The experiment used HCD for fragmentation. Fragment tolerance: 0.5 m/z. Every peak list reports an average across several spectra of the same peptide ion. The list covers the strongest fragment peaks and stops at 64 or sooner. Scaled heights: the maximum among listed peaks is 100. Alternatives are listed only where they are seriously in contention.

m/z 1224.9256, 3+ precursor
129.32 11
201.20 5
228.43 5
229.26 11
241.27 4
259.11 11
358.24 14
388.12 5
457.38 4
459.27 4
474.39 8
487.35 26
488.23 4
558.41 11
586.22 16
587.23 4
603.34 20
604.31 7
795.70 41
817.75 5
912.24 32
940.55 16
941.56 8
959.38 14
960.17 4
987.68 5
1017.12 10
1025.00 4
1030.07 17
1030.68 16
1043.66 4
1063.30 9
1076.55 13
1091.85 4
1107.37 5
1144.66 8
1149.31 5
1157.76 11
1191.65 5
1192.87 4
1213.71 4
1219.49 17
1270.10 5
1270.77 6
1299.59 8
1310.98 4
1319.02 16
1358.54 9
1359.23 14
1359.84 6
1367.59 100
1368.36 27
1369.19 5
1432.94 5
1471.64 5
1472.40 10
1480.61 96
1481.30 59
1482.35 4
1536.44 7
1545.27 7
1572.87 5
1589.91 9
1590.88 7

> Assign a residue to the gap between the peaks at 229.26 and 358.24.
The two peaks differ by 128.98; this matches glutamate (E), residue mass 129.04.

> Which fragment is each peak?
a2 (201.20), b2 (229.26), b3 (358.24), y4-NH3 (457.38), a4 (459.27), y4 (474.39), b4 (487.35), b4 isotope (488.23), a5 (558.41), b5 or y5-NH3 (586.22), y5 (603.34), y5 isotope (604.31), y14 2+ (795.70), y25 3+ (912.24), b8 (940.55), b8 isotope (941.56), y17 2+ (959.38), y28 3+ (1030.07), y29 3+ (1063.30), y10 (1076.55), y21 2+ (1157.76), y11 (1191.65), b11-H2O (1213.71), y23 2+ (1270.10), y24 2+ (1319.02), y25-H2O 2+ or y25-NH3 2+ (1358.54), b12 (1359.84), y25 2+ (1367.59), y27 2+ (1480.61), y14-NH3 (1572.87), y14 (1589.91), y14 isotope (1590.88)

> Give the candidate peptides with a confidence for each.
#1 VEEEVKPEPPPQPQGDLVDLREDTVSADEQGNR - 99%